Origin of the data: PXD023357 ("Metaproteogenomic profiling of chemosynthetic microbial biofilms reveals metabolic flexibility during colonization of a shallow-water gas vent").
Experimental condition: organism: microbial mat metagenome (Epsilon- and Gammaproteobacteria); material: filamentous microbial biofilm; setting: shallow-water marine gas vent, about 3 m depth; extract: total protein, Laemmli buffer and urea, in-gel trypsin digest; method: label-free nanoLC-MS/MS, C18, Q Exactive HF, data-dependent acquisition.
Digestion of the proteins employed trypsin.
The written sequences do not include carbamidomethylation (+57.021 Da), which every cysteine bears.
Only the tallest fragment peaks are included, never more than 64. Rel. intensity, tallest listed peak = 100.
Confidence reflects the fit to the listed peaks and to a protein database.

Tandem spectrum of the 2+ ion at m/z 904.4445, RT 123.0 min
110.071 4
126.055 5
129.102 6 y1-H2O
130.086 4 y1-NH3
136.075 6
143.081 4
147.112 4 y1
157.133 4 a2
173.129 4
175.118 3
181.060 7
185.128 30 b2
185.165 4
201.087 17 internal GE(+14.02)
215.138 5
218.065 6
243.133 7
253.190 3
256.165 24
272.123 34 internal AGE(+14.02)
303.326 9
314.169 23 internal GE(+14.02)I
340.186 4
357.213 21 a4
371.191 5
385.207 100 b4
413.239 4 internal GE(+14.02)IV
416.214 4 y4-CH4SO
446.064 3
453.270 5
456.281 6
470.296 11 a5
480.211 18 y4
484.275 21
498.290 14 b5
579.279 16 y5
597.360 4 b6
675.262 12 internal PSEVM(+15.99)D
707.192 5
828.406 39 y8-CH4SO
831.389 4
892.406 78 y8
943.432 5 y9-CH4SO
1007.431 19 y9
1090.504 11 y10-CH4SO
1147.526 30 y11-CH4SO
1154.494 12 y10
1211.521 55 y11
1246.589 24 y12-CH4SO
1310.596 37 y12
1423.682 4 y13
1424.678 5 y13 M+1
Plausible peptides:
  IAGE(+14.02)IVGFDPSEVM(+15.99)DAK - 55%
Observed mass: 1806.874 Da